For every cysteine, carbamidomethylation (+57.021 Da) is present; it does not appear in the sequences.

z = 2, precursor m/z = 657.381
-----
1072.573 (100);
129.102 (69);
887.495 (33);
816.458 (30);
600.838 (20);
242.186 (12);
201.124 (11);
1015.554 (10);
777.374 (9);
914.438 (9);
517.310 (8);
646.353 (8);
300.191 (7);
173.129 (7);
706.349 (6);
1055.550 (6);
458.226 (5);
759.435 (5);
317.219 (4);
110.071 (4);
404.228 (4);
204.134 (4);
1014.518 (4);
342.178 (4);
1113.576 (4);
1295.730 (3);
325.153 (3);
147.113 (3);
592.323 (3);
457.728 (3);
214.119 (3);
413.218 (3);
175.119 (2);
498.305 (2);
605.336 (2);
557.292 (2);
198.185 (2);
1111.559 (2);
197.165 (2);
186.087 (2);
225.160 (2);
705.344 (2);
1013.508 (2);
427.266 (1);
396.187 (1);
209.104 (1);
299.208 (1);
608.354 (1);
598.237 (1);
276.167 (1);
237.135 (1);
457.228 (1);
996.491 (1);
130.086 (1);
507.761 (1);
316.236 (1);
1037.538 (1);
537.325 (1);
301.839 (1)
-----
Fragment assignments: 175.12: y1, 276.17: y2, 404.23: y3, 517.31: y4, 646.35: y5, 759.44: y6, 816.46: y7, 887.50: y8, 1015.55: y9, 1072.57: y10, 600.84: y11^2, 242.19: b2, 299.21: b3, 427.27: b4, 498.31: b5, 1055.55: y10-NH3, 592.32: y11-NH3^2, 225.16: b2-NH3, 186.09: GQ internal
Likeliest peptide: LKGQAGLEIQTR
Confidence in the match: near certain, 99%
Other candidates: -
PTMs: none | Chemical formula: C56H100N18O18 | Calculated monoisotopic mass: 1312.7463 Da | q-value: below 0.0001 | Source protein: Fe2OG dioxygenase domain-containing protein (SMACR_04050, A0A8S8ZRS4) | Residues the ladder does not order: none

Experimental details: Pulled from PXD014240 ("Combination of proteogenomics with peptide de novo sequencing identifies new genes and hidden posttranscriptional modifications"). The sample originates from Sordaria macrospora. Experimental condition: strain: R19027 (wild type); genotype: wild type; genome: PRJNA391581; material: mycelium; time: 7 days; medium: BMM liquid medium; method: trypsin digestion, pH 8. Proteins were cut into peptides with trypsin.